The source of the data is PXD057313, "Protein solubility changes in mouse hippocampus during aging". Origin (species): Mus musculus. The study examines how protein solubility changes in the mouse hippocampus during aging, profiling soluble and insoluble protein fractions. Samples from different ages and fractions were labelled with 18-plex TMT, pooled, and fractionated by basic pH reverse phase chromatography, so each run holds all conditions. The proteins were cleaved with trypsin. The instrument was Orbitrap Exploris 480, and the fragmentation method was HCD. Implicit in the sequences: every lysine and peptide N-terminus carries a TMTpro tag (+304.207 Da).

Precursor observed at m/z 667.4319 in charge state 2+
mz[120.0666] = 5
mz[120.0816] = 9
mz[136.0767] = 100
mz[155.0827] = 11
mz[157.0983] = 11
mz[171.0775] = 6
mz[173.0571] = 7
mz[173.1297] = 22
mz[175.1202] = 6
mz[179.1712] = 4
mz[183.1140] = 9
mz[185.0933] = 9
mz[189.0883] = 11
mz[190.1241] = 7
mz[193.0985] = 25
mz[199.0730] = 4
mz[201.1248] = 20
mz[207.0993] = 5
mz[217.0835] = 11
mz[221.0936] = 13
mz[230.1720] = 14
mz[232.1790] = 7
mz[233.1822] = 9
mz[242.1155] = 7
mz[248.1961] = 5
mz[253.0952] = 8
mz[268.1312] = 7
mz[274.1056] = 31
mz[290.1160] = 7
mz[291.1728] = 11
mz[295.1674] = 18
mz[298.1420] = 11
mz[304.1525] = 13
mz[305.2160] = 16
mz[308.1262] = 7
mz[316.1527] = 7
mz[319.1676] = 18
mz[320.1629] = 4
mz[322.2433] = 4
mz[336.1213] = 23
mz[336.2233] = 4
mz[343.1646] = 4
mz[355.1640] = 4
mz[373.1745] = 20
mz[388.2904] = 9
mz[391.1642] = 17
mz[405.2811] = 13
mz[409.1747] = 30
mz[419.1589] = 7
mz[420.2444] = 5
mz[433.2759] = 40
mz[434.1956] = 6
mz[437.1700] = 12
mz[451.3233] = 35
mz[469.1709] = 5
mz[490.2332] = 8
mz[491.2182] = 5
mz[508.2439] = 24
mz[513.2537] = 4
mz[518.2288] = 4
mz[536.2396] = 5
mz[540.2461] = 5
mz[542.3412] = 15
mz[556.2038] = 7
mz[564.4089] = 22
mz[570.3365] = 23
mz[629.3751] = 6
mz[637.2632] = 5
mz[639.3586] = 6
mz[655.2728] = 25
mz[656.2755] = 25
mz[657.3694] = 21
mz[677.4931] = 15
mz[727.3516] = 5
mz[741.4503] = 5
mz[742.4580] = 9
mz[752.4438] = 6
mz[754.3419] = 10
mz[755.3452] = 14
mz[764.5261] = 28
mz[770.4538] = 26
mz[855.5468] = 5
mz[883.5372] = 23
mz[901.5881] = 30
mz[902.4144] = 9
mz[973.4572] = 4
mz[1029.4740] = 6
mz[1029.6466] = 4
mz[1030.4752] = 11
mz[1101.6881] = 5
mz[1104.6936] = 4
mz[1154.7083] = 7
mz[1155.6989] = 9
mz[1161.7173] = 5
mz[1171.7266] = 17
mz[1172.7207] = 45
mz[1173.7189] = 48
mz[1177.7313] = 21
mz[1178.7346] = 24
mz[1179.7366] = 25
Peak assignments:
451.3233 y1
564.4089 y2
677.4931 y3
764.5261 y4
901.5881 y5
433.2759 b2
570.3365 b3
657.3694 b4
770.4538 b5
883.5372 b6
639.3586 b4-H2O
752.4438 b5-H2O
405.2811 a2
542.3412 a3
629.3751 a4
742.4580 a5
855.5468 a6
305.2160 tag ion
Suggested sequence: AGHSLIK
Reliability: high, 90%
Not ruled out: none
PTMs: only the fixed ones; Precursor mass error: +8.8 ppm; Matched intensity: 25%; Backbone bonds with an ion: 5 of 6; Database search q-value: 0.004; Protein: Unconventional myosin-Ib (Myo1b, P46735); Location: 545-551; Residues whose order the peaks leave open: A1-G2